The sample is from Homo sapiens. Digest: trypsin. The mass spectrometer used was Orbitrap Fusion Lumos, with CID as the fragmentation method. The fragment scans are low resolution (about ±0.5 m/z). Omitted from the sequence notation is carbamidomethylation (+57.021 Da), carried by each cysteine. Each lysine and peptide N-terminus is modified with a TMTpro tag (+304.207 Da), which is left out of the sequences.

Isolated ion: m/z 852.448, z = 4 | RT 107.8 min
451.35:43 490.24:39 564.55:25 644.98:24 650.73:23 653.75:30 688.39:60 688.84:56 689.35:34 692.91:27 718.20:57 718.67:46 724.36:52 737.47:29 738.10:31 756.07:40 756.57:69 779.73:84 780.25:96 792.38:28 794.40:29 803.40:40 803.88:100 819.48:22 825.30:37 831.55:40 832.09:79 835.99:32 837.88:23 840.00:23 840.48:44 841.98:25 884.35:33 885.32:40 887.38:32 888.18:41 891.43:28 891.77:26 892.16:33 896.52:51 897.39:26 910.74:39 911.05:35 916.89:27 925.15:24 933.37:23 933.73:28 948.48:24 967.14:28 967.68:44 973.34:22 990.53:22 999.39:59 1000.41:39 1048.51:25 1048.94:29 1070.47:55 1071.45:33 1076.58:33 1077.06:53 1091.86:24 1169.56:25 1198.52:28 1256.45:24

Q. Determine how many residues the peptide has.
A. Residue count: 25.

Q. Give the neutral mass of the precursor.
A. (m/z − 1.00728) × 4 = 3405.763 Da.

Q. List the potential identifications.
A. KVIEINPYLLGTMAGGAADCSFWER, secure

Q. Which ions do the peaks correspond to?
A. y3 490.24, b6^2 653.75, y5 724.36, b1 737.47, y14^2 780.25, b2-17 819.48, b9^2 840.00, y6 884.35, b11^2 925.15, y7 999.39, y7 13C 1000.41, y8 1070.47, y8 13C 1071.45, b14^2 1077.06, b17^2 1169.56, y10 1198.52